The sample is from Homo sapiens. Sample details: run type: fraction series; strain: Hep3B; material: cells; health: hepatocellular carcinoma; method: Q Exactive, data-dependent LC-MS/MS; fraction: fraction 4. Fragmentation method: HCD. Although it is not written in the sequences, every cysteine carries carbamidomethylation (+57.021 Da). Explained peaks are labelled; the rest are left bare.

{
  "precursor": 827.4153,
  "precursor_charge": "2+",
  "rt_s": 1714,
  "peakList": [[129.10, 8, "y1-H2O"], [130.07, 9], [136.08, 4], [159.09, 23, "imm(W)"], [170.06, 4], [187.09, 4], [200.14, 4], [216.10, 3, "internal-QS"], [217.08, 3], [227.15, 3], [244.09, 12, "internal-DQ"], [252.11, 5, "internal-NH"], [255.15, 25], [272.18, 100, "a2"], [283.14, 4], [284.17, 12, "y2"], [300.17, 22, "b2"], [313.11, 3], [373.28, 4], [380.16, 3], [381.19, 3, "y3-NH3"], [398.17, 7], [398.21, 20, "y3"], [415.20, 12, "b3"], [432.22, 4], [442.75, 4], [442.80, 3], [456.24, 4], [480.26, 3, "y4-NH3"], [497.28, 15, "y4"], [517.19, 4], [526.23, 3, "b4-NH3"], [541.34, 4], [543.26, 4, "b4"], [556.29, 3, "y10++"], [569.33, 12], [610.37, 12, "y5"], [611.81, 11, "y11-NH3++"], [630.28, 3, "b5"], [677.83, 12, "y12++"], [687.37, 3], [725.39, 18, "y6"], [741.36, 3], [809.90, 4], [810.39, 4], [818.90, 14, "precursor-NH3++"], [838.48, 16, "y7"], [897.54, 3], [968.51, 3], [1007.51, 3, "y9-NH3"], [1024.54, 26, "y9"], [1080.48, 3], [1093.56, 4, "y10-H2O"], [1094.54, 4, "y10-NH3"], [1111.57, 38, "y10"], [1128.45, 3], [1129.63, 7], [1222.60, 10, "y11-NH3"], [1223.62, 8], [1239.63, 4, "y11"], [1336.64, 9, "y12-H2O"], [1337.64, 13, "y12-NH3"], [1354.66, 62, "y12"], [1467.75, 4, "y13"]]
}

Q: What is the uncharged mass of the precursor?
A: With 1.00728 as the proton mass, (m/z − 1.00728) × 2 = 1652.816 Da.

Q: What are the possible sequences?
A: WIDQSGEIDIVNHK
How sure: 0.99
Lower-ranked matches: none

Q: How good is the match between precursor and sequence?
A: The calculated m/z is 827.4152, so the error is +0.1 ppm.

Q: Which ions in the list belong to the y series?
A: y2, y3, y4, y5, y6, y7, y9, y10, y11, y12 and y13.

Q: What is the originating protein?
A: Oxysterol-binding protein 1 (OSBP, P22059), residues 591 to 604.

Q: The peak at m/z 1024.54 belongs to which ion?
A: m/z 1024.54 = y9; the last 9 residues (GEIDIVNHK), charge 1+.